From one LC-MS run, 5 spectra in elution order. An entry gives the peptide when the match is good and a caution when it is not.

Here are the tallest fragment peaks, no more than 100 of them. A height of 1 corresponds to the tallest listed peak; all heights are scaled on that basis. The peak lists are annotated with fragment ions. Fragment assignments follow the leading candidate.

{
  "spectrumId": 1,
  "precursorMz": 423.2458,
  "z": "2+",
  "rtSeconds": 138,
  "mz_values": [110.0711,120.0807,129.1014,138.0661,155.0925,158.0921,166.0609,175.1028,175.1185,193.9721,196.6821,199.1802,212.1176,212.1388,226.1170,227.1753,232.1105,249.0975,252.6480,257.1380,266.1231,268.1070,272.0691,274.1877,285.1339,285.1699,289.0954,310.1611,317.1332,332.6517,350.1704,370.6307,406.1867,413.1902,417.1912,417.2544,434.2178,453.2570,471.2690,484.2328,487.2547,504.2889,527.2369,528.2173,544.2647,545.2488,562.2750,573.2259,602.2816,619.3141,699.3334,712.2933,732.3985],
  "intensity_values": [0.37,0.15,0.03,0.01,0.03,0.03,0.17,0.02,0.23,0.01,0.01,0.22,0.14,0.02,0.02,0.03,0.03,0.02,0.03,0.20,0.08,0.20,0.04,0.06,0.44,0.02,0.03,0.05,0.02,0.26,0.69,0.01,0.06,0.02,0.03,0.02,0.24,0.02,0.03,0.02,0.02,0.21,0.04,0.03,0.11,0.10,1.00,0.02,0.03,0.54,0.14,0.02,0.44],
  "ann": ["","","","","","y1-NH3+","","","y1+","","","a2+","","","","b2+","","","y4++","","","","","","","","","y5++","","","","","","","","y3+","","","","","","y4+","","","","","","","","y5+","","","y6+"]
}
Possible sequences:
1. ILDSNKR: 80%
2. none of these: 20%

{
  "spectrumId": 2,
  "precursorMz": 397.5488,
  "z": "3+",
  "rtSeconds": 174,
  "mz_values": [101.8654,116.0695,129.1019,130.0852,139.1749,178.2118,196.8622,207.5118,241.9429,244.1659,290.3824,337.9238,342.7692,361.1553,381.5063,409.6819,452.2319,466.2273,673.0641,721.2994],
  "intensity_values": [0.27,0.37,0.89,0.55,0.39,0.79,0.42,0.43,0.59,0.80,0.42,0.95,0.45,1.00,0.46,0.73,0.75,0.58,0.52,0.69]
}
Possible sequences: not identified

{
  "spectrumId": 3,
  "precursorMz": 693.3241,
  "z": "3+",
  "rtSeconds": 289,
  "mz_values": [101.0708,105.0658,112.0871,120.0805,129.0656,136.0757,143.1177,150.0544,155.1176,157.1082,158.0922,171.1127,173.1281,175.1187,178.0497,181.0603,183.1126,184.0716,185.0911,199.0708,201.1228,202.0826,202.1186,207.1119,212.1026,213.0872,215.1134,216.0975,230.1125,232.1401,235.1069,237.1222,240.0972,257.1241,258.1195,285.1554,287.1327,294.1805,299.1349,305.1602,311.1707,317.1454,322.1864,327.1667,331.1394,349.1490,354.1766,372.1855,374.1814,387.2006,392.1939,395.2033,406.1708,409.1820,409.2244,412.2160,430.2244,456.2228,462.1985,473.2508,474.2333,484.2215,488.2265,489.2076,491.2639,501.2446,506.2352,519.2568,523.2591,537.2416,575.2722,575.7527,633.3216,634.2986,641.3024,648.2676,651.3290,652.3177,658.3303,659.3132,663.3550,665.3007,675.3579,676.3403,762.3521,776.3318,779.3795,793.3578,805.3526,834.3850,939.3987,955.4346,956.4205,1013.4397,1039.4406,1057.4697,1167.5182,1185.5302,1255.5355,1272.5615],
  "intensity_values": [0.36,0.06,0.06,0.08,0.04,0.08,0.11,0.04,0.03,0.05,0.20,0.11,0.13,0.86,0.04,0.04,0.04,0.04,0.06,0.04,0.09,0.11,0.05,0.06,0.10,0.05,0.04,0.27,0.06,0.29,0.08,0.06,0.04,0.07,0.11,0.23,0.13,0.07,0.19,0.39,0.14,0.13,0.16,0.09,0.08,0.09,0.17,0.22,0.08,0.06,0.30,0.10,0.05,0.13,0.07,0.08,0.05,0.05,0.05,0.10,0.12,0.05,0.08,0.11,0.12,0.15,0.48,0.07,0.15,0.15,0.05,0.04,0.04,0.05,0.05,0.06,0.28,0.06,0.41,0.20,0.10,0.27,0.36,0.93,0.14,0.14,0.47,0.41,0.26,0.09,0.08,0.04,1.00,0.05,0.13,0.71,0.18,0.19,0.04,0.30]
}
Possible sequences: no peptide assigned

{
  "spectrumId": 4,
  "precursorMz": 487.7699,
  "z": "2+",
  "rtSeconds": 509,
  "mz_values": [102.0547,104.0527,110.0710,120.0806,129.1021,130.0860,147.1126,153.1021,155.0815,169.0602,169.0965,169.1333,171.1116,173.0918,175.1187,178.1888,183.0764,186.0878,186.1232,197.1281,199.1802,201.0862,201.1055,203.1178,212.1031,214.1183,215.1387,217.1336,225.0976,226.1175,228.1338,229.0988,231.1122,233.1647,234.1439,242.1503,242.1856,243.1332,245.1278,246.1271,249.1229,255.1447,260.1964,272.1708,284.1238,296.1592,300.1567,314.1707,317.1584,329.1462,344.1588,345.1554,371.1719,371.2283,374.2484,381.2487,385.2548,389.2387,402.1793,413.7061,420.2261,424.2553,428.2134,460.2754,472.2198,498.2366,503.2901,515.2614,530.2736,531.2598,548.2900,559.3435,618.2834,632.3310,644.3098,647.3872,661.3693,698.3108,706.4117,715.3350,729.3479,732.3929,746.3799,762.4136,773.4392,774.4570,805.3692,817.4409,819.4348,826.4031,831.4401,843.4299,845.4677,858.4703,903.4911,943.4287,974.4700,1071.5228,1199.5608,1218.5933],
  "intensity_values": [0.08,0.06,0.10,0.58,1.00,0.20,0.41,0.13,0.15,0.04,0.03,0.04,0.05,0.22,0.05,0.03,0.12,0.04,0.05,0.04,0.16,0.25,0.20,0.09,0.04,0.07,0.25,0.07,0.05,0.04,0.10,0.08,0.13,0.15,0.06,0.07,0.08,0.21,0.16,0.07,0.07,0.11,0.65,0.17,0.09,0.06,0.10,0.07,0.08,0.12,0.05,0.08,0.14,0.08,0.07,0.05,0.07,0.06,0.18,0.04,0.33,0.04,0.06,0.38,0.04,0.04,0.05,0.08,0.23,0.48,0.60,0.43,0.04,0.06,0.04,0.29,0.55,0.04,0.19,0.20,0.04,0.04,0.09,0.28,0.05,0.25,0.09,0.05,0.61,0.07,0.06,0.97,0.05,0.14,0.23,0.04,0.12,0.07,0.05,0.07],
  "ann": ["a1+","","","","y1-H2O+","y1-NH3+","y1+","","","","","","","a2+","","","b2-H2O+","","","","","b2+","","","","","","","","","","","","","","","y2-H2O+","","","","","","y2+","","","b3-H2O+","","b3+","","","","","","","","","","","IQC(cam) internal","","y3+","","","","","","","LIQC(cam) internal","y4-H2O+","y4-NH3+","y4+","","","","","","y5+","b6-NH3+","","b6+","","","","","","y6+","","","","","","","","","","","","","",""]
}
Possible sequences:
1. EALIQC(cam)LK: 95%
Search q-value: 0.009

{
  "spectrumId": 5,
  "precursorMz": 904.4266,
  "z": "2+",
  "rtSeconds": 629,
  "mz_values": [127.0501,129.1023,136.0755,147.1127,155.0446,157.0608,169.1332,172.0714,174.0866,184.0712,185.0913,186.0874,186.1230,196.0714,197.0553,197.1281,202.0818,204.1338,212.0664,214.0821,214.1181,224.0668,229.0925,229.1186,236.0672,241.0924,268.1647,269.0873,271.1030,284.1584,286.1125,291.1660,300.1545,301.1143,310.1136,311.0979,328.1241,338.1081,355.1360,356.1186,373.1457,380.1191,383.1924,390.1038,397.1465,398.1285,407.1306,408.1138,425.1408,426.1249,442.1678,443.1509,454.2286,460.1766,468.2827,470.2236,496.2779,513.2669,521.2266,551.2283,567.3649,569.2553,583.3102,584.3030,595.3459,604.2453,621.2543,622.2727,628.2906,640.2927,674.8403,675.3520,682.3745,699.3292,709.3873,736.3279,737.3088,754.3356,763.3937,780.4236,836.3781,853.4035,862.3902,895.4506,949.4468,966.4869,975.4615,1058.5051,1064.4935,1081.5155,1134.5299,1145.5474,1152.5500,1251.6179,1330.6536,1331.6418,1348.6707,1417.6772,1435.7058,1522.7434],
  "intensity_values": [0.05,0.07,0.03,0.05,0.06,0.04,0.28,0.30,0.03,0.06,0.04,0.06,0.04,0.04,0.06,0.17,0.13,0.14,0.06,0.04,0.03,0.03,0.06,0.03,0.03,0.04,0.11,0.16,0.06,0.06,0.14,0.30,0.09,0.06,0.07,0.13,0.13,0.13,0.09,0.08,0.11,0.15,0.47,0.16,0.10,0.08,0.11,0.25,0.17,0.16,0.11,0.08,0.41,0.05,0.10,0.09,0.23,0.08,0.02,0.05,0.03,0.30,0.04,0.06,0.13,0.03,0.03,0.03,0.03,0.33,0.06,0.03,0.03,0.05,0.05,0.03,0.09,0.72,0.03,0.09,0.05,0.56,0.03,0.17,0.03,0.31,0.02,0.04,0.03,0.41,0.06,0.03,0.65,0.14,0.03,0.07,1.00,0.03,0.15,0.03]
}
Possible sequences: unassigned

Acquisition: The study provides deep proteomes of cell line models used in SARS-CoV-2 research (Calu-3, Caco-2, ACE2-transfected A549, Vero E6) and follows proteome changes upon SARS-CoV-2 infection of Vero E6 cells. It also builds spectral libraries for DIA and PRM assays of viral proteins. The sample: material: cells. Protease used: trypsin. Measured on Orbitrap Fusion Lumos.